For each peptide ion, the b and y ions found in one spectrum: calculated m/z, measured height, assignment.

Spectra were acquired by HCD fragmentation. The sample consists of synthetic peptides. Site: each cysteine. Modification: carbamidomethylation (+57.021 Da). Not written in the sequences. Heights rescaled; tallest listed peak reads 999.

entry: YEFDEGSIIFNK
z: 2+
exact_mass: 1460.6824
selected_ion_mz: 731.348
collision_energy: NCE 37
mzs: [147.113,261.156,293.113,408.224,440.182,521.308,555.209,634.392,721.424,778.446,907.488,1022.515,1169.584,1298.626]
intensities: [210,829,999,949,30,500,50,90,70,210,120,120,100,10]
ann: ["y1","y2","b2","y3","b3","y4","b4","y5","y6","y7","y8","y9","y10","y11"]

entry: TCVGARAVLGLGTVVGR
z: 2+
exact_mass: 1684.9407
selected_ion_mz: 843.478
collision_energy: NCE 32
mzs: [175.119,232.140,262.086,331.209,361.154,493.266,549.808,578.319,588.346,599.375,628.843,645.314,663.404,701.430,712.938,758.452,792.954,815.419,871.536,928.503,970.604,985.525,1041.641,1098.609,1155.630,1256.678,1355.746,1511.836]
intensities: [999,270,559,190,130,110,80,110,200,80,160,210,150,90,180,500,80,320,480,210,260,180,609,360,120,210,180,280]
ann: ["y1","y2","b2","y3","b3","b10++","b11++","b12++","y6","y12++","b13++","b6","y14++","y7","y15++","y8","y16++","b8","y9","b9","y10","b10","y11","b11","b12","b13","b14","b16"]

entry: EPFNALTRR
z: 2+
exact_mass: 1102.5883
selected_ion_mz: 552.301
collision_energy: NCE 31
mzs: [175.119,227.103,365.720,432.268,439.254,487.780,545.352,616.389,730.432,877.500,929.484]
intensities: [151,12,23,23,58,999,23,23,46,23,81]
ann: ["y1","b2","y6++","y3","y7++","y8++","y4","y5","y6","y7","b8"]

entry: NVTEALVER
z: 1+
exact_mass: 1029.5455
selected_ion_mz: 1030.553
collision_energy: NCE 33
mzs: [175.119,214.119,304.162,315.166,403.230,444.209,515.246,516.314,587.351,628.330,716.394,727.398,817.441,856.441,916.510]
intensities: [999,260,120,110,100,280,809,110,879,450,80,150,70,40,50]
ann: ["y1","b2","y2","b3","y3","b4","b5","y4","y5","b6","y6","b7","y7","b8","y8"]

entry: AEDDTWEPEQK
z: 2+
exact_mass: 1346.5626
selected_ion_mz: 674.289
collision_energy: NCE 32
mzs: [147.113,201.087,275.171,316.114,404.214,431.141,501.267,532.189,630.309,718.268,816.389,847.310,917.436,1032.463,1147.490,1276.533]
intensities: [70,350,150,100,30,70,999,80,180,20,230,20,140,90,240,10]
ann: ["y1","b2","y2","b3","y3","b4","y4","b5","y5","b6","y6","b7","y7","y8","y9","y10"]

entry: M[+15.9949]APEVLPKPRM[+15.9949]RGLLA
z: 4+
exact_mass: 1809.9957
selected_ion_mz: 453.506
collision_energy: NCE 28
mzs: [219.080,385.566,416.745,423.260,445.175,456.283,465.271,499.297,529.319,531.648,544.244,555.327,577.845,634.387,683.921,748.443]
intensities: [100,120,10,20,40,40,90,20,40,989,80,70,999,90,160,100]
ann: ["b2","y10+++","y7++","y11+++","b4","y12+++","y8++","y13+++","y9++","y14+++","b5","y15+++","y10++","y11++","y12++","y13++"]